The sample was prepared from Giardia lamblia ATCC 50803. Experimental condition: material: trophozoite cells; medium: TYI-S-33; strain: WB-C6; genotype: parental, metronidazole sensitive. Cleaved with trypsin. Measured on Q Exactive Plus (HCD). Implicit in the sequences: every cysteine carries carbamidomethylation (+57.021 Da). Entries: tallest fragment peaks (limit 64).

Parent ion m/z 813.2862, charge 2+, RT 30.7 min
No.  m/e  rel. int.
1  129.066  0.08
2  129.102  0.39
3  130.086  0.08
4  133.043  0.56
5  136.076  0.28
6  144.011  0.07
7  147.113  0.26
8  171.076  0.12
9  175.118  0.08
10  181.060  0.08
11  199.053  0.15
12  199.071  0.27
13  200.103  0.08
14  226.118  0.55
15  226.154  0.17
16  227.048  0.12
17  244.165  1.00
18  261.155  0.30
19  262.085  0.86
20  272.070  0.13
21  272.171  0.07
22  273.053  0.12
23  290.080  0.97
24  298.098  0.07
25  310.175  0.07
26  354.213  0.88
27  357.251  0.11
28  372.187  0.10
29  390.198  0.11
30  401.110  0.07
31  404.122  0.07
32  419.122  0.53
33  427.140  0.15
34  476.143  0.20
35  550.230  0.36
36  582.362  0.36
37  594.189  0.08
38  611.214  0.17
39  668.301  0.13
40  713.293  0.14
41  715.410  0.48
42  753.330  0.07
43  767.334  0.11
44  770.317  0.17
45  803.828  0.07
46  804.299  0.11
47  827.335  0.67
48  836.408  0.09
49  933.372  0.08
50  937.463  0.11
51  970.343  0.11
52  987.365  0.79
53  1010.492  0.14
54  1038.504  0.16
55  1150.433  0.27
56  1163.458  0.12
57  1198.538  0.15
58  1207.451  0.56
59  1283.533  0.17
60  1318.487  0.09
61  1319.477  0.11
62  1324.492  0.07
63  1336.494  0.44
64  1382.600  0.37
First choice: CEEGYCGGYCENK
Assignment confidence: very strong
Close rivals: n/a
Modifications: only the fixed ones
Chemical formula: C64H92N18O26S3
Calculated mass: 1624.5592 Da
Cleavages seen: 11 of 12
Source protein: Tenascin-like protein (GL50803_0016833, A8B7B6)
Organism: Giardia intestinalis
Measured neutral mass: 1624.558 Da
Stretches of unproven order: C1-E2
Peak labels: y1 = 147.113, y2 = 261.155, y3 = 390.198, y4 = 550.230, y5 = 713.293, y6 = 770.317, y7 = 827.335, y8 = 987.365, y9 = 1150.433, y10 = 1207.451, y11 = 1336.494, b2 = 290.080, b3 = 419.122, b4 = 476.143, y1-H2O = 129.102, y1-NH3 = 130.086, y3-H2O = 372.187, y8-NH3 = 970.343, y11-H2O = 1318.487, y11-NH3 = 1319.477, b2-H2O = 272.070, b3-H2O = 401.110, a1 = 133.043, a2 = 262.085, internal CEN = 404.122, immonium Y = 136.076